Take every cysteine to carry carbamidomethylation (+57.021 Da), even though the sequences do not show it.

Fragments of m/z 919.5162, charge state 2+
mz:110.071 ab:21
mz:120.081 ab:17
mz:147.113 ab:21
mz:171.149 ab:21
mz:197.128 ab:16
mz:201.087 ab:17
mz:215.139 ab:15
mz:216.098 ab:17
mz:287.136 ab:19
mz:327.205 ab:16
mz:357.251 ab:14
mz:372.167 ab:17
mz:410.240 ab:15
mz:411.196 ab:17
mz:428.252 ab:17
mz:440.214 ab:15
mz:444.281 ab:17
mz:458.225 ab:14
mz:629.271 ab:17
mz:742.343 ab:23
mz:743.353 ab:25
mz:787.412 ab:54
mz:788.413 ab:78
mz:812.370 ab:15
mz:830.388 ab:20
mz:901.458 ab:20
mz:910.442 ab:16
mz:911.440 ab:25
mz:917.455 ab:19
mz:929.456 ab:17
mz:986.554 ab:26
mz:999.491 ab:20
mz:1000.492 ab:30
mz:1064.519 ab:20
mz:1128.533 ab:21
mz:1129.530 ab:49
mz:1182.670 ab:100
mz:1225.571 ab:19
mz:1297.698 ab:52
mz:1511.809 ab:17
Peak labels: 147.113 (y1+), 357.251 (y3+), 444.281 (y4+), 986.554 (y10+), 1182.670 (y12+), 1297.698 (y13+), 1511.809 (y15+), 327.205 (b3+), 428.252 (b4+), 410.240 (b4-H2O+), 171.149 (a2+), 458.225 (internal QTLD)
Potential peptides:
  VVQTLDPVGSGEVLSPLK | 90%
Calculated mass: 1837.0197 Da
Cleavages seen: 8 of 17
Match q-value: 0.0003
Protein: POF1B actin binding protein (POF1B, A0A3Q1M9P6)
Location: 63-80
Neutral mass: 1837.018 Da
Residues the ladder does not order: V1-Q3, P7-V8, G9-L14, P16-L17

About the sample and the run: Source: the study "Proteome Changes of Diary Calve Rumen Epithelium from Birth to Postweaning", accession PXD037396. The sample was prepared from Bos taurus. Proteins were digested with trypsin. Recorded with HCD fragmentation (instrument: Q Exactive HF).